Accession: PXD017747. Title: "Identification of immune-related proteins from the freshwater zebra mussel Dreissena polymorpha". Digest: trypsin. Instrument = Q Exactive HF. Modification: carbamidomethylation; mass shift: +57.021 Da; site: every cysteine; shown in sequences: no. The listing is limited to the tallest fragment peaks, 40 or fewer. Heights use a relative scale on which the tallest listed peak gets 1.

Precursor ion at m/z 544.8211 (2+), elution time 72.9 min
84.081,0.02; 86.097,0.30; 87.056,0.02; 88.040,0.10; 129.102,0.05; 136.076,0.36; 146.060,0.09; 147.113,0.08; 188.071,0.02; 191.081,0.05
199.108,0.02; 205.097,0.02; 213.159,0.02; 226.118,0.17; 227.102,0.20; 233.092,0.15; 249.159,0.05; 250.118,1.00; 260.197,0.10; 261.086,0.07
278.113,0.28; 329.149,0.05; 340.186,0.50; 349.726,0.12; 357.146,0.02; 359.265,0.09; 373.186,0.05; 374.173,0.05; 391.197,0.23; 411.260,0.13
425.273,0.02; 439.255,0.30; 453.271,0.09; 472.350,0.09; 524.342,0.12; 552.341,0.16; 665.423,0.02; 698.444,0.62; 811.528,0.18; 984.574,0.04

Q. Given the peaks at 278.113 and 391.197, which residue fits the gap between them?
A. Observed 113.084, residue mass 113.084, matched to leucine or isoleucine (L/I).

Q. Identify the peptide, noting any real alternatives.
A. NYLPELVLK (99%)

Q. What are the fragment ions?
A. imm K-NH3 (84.08) | imm L/I (86.10) | a1 (87.06) | y1-H2O (129.10) | imm Y (136.08) | y1 (147.11) | int. PE-CO (199.11) | int. LV (213.16) | int. PE (227.10) | a2 (250.12) | y2 (260.20) | b2-NH3 (261.09) | b2 (278.11) | int. LPE (340.19) | y6^2 (349.73) | y3 (359.27) | b3-H2O (373.19) | b3-NH3 (374.17) | b3 (391.20) | int. PELV (439.26) | int. LPEL (453.27) | y4 (472.35) | int. PELVL (552.34) | y6 (698.44) | y7 (811.53)

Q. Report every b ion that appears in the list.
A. b2 and b3.

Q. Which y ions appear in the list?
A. y1, y2, y3, y4, y6 and y7.

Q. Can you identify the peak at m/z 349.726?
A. The peak at m/z 349.726 comes from y6^2, that is, the last 6 residues (PELVLK), charge 2+.

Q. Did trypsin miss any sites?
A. No missed sites.